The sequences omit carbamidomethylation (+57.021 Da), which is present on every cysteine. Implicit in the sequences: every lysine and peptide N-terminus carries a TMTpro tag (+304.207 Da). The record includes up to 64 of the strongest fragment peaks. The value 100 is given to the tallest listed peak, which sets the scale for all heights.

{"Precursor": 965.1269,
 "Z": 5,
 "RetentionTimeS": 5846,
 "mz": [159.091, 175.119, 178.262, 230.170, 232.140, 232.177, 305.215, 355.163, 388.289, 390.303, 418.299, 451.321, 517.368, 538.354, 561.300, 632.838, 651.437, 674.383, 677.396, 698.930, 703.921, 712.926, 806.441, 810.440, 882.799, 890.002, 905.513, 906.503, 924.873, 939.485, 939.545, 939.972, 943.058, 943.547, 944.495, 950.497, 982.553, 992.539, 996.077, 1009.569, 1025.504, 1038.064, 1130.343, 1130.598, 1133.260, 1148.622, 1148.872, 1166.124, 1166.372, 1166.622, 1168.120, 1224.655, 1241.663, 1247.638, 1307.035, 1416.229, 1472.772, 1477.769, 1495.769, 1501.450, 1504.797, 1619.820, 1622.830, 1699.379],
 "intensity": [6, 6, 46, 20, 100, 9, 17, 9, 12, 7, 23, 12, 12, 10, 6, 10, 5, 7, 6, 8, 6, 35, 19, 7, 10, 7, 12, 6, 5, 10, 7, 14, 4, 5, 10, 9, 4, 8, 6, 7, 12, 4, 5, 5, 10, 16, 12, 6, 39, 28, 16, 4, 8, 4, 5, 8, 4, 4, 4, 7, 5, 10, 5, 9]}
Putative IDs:
  LVCEVSKPGAEVIWYKGDEEIIETGRFEILTDGR 99%
Modified residues: only the fixed ones | Chemical formula: C198[13C]21H349N47[15N]6O65S | Theoretical neutral mass: 4820.5880 Da | Precursor mass error: +2.1 ppm | Source protein: Titin (Ttn, A2ASS6) | Species: Mus musculus | Neutral mass: 4820.598 Da | Residues whose order the peaks leave open: P8-E11, W14-Y15, G17-D18, I21-E23, T24-R26, F27-E28, L30-D32
Assignments: 175.119 [y1], 232.140 [y2], 561.300 [y5], 674.383 [y6], 950.497 [y8], 632.838 [y11²⁺], 810.440 [y14²⁺], 939.485 [y16²⁺], 1025.504 [y18²⁺], 1241.663 [y19²⁺], 1416.229 [y21²⁺], 944.495 [y21³⁺], 1472.772 [y22²⁺], 1699.379 [y27²⁺], 1133.260 [y27³⁺], 418.299 [b1], 517.368 [b2], 677.396 [b3], 806.441 [b4], 905.513 [b5], 992.539 [b6], 712.926 [b7²⁺], 890.002 [b11²⁺], 939.545 [b12²⁺], 996.077 [b13²⁺], 924.873 [b16³⁺], 1247.638 [y11-NH3], 703.921 [b7-H2O²⁺], 390.303 [a1], 355.163 [int(PGAE)], 159.091 [immonium W], 305.215 [cleaved tag]

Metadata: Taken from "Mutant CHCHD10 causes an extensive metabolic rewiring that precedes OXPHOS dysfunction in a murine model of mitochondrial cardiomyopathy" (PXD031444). Organism(s): Mus musculus. Recorded for this sample: material: heart. Proteins were digested with trypsin. MS2 spectra: HCD, acquired on Orbitrap Fusion Lumos.